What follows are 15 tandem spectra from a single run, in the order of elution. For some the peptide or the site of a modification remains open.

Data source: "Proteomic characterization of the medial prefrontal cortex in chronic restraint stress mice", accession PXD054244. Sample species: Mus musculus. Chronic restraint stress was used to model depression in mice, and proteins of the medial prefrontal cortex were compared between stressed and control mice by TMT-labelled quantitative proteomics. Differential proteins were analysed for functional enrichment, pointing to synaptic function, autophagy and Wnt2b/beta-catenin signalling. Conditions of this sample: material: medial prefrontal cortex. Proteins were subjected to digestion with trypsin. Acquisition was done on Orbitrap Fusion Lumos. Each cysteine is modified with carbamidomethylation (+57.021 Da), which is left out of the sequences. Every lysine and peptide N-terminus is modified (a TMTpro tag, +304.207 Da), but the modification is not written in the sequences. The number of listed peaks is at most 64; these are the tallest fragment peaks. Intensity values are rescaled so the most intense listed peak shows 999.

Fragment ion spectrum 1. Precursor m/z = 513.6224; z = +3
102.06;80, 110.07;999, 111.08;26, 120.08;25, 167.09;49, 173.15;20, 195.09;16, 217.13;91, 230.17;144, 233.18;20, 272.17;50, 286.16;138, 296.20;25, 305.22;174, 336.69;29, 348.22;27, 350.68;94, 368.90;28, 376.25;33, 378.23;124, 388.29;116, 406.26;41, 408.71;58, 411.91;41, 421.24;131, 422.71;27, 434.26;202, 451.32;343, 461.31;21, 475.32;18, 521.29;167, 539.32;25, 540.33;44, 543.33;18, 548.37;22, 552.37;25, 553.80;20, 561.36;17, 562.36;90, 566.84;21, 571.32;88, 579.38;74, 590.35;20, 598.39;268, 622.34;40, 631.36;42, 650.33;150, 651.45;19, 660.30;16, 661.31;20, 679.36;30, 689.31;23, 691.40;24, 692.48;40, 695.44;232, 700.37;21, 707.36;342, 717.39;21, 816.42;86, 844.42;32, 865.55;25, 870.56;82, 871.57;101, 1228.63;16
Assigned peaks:
* 451.32 = y1
* 598.39 = y2
* 695.44 = y3
* 348.22 = y3++
* 406.26 = b1
* 521.29 = b2
* 650.33 = b3
* 707.36 = b4
* 844.42 = b5
* 422.71 = b5++
* 622.34 = a3
* 679.36 = a4
* 816.42 = a5
* 167.09 = internal GH-CO
* 195.09 = internal GH
* 102.06 = immonium E
* 110.07 = immonium H
* 120.08 = immonium F
* 305.22 = whole tag
* 111.08 = immonium H 13C
Candidate: TDEGHPFK [90%]
Calculated monoisotopic mass: 1537.8386 Da | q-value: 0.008 | Measured neutral mass: 1537.845 Da

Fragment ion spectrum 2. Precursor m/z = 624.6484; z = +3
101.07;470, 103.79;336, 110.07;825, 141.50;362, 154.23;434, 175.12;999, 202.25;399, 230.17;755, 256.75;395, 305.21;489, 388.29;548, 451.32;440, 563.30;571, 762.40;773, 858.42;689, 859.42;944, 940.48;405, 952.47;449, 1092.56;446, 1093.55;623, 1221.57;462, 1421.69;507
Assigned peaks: none
Candidate: no confident match
Measured neutral mass: 1870.923 Da

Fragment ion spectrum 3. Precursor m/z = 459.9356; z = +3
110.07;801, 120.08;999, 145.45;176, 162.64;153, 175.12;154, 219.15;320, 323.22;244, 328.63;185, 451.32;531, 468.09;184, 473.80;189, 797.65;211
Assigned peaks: none
Candidate: no peptide assigned
Measured neutral mass: 1376.785 Da

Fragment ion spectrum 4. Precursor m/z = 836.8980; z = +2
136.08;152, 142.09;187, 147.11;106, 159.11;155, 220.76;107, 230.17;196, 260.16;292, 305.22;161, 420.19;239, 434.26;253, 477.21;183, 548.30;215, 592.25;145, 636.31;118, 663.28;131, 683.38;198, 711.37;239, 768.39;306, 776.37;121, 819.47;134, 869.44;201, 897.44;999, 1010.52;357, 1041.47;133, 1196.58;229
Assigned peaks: none
Candidate: unassigned
Measured neutral mass: 1671.781 Da

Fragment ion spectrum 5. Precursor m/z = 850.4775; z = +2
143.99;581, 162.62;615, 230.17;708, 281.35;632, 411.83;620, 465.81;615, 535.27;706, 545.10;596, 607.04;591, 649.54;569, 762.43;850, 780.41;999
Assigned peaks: none
Candidate: unidentified
Measured neutral mass: 1698.940 Da

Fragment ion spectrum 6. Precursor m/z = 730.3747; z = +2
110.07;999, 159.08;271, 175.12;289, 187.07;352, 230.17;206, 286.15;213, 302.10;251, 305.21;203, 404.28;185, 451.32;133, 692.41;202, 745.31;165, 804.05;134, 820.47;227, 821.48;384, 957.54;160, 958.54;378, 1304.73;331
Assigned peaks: none
Candidate: unassigned
Measured neutral mass: 1458.735 Da

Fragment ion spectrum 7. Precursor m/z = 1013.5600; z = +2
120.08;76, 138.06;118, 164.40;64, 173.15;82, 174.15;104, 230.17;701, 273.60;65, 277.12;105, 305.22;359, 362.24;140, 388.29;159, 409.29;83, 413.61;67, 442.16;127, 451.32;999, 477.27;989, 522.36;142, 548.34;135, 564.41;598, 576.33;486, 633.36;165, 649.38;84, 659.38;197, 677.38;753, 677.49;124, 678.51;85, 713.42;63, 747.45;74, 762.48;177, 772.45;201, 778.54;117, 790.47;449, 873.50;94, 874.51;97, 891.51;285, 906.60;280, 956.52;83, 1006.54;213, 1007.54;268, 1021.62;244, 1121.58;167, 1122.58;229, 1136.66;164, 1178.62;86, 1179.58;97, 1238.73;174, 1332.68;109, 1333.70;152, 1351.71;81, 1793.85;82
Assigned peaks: none
Candidate: unassigned
Measured neutral mass: 2025.105 Da

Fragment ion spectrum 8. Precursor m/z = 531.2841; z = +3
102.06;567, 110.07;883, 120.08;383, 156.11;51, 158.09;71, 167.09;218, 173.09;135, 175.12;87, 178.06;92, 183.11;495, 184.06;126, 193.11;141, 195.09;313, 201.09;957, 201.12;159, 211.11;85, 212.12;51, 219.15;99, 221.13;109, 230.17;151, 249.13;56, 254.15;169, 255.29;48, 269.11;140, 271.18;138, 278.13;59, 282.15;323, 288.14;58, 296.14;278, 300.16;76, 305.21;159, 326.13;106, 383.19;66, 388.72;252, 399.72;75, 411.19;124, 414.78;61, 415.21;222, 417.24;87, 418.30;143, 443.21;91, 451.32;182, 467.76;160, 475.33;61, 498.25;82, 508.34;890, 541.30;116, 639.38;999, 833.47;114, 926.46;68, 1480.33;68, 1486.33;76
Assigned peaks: none
Candidate: no confident match
Measured neutral mass: 1590.830 Da

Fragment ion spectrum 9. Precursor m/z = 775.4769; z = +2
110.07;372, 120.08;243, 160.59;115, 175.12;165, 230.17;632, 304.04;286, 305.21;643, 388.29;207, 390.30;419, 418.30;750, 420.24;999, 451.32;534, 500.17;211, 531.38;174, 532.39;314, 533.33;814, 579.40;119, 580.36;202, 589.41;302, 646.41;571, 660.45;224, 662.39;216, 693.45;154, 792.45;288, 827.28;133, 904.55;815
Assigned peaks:
* 451.32 = y1
* 580.36 = y2
* 693.45 = y3
* 904.55 = y5
* 420.24 = b1
* 533.33 = b2
* 646.41 = b3
* 305.21 = whole tag
Candidate: DIIPNIEK [90%]
Calculated monoisotopic mass: 1548.9372 Da | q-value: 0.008 | Measured neutral mass: 1548.939 Da

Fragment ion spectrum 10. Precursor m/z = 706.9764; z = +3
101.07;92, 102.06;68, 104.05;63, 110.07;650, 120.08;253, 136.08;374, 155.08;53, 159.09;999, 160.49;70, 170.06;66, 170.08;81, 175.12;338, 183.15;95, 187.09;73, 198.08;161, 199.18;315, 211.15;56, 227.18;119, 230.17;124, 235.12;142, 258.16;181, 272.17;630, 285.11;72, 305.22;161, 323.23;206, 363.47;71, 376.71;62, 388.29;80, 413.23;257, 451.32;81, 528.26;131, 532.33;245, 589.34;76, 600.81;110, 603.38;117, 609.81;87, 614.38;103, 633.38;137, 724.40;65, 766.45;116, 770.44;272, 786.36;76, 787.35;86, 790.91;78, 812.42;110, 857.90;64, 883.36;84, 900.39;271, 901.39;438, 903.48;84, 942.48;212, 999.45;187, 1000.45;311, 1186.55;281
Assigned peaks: none
Candidate: no peptide assigned
Measured neutral mass: 2117.907 Da

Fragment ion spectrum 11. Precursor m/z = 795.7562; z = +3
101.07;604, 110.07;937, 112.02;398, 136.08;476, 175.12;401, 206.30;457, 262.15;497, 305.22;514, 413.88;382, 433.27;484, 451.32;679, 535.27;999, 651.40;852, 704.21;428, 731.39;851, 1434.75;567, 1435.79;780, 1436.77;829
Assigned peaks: none
Candidate: not identified
Measured neutral mass: 2384.247 Da

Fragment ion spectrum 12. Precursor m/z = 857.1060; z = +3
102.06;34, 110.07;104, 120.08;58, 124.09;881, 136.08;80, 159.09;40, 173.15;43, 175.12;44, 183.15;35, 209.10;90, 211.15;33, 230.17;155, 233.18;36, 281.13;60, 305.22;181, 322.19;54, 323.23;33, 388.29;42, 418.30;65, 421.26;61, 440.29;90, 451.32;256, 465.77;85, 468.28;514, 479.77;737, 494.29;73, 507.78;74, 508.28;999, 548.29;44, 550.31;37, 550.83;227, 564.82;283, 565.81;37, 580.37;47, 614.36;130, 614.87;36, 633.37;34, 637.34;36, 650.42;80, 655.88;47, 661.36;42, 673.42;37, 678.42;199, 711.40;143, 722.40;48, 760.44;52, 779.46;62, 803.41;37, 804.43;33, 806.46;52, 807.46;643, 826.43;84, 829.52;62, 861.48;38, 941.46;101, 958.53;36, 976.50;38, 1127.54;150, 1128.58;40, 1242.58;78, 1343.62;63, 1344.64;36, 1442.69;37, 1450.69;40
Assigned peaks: none
Candidate: unidentified
Measured neutral mass: 2568.296 Da
Several fragments fit a peptide of similar m/z: YPIEHGIITNWDDMEK, 3+, precursor 857.11. Ions: y1 451.32, b3 678.42, y3 711.40, b4 807.46, y4 826.43, y5 941.46, y6 1127.54

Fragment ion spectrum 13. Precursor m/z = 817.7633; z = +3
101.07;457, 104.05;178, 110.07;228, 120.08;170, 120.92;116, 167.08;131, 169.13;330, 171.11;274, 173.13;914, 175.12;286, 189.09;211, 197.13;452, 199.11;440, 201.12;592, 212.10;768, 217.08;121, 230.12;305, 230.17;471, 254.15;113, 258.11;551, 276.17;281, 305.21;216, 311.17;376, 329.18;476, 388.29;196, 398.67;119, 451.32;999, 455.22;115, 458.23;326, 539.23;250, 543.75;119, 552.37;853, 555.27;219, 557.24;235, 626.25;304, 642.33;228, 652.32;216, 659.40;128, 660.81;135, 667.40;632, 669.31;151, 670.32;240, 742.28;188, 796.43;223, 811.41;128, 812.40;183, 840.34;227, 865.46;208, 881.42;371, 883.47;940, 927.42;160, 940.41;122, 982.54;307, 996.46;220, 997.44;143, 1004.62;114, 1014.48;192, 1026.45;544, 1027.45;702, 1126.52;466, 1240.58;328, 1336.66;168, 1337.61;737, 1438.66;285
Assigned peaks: none
Candidate: unidentified
Measured neutral mass: 2450.268 Da

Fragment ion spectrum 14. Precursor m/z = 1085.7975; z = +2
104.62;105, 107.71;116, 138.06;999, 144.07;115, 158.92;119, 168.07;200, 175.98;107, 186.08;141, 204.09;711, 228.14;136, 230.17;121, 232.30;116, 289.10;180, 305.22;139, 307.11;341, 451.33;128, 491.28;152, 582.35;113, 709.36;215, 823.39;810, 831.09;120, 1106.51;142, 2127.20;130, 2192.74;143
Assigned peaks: none
Candidate: no confident match
Measured neutral mass: 2169.580 Da

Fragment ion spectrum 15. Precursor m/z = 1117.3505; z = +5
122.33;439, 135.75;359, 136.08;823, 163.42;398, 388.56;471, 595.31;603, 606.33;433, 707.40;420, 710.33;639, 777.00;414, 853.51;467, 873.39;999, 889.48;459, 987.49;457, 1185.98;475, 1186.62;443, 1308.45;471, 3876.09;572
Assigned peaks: none
Candidate: no confident match
Measured neutral mass: 5581.716 Da